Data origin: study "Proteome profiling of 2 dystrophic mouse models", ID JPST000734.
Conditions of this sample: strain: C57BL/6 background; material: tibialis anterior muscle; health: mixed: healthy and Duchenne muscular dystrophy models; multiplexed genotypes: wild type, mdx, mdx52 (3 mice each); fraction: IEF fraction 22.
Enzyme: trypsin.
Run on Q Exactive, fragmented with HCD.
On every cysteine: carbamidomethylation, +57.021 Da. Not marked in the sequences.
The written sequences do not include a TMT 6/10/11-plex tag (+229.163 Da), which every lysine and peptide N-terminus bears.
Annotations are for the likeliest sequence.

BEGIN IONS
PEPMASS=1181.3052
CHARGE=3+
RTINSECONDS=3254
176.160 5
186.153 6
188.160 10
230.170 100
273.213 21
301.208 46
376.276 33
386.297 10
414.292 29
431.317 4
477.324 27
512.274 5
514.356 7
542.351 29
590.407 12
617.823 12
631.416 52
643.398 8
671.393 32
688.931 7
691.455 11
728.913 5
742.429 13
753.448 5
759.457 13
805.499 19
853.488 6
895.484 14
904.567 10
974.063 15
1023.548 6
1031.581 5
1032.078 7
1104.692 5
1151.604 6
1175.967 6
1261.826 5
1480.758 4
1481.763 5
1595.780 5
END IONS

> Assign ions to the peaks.
376.276 y1 +K | 477.324 y2 +T | 590.407 y3 +L | 691.455 y4 +T | 805.499 y5 +N | 904.567 y6 +V | 1261.826 y7 +K | 631.416 y7++ | 688.931 y8++ +D | 753.448 y9++ +E | 853.488 y11++ +AE | 974.063 y13++ +LQ | 1031.581 y14++ +D | 301.208 b1 +A | 414.292 b2 +L | 542.351 b3 +Q | 671.393 b4 +E | 742.429 b5 +A | 895.484 b6 +H[Oxidation] | 1023.548 b7 +Q | 512.274 b7++ | 1151.604 b8 +Q | 1480.758 b11 +TLD | 1595.780 b12 +D | 617.823 b9-H2O++ | 273.213 a1 | 386.297 a2 | 514.356 a3 | 643.398 a4 | 230.170 whole tag | 1032.078 y14++ isotope | 1481.763 b11 isotope

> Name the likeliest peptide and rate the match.
ALQEAH[Oxidation]QQTLDDLQAEEDKVNTLTK (highly likely, 90%)

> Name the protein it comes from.
Myosin-2 (Myh2, G3UW82), residues 1005 to 1029; number of other genes with the same peptide: 3.